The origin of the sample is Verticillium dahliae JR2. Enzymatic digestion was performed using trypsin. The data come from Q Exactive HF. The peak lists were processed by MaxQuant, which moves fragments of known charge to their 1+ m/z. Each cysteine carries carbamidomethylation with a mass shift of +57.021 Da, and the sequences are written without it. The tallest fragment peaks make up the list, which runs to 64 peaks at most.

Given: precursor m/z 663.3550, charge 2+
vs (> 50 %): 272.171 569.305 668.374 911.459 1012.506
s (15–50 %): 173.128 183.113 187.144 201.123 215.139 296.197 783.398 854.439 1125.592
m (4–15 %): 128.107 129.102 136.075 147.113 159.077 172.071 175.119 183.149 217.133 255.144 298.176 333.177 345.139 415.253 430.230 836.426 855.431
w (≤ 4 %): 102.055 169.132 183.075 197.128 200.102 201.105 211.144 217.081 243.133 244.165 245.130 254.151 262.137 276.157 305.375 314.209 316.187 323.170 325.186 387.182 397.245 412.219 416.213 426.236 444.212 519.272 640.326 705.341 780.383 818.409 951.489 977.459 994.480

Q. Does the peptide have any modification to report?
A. Modifications to report: none.

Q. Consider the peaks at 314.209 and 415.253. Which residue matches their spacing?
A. A residue mass of 101.048, that of threonine (T), matches the observed gap of 101.044.

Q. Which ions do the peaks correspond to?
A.
mz,ion
569.305,y5
911.459,y9
1012.506,y10
668.374,y6
272.171,y2
296.197,b3-H2O
201.123,b2
783.398,y7
215.139,TL internal
183.113,b2-H2O
173.128,a2
1125.592,y11
187.144,TL-CO internal
854.439,y8
345.139,TGAD internal
415.253,b4
175.119,y1
298.176,TLT-H2O internal
836.426,y8-H2O
255.144,y2-NH3
159.077,TG internal
316.187,TLT internal
640.326,b7-H2O
197.128,VP internal
397.245,b4-H2O
169.132,VP-CO internal
314.209,b3
102.055,immonium E

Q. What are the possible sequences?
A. VTLTGADVPAEPR
Probability correct: 0.99

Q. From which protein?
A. glutamate--tRNA ligase (BJF96_g6786, A0AA44WE97), residues 443 to 455; number of other genes with the same peptide: 1.

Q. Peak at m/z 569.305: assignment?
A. The peak at m/z 569.305 is assigned to y5, which represents the last 5 residues (PAEPR), charge 1+.

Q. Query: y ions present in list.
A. y1, y2, y5, y6, y7, y8, y9, y10 and y11.

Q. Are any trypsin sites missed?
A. Count: 0.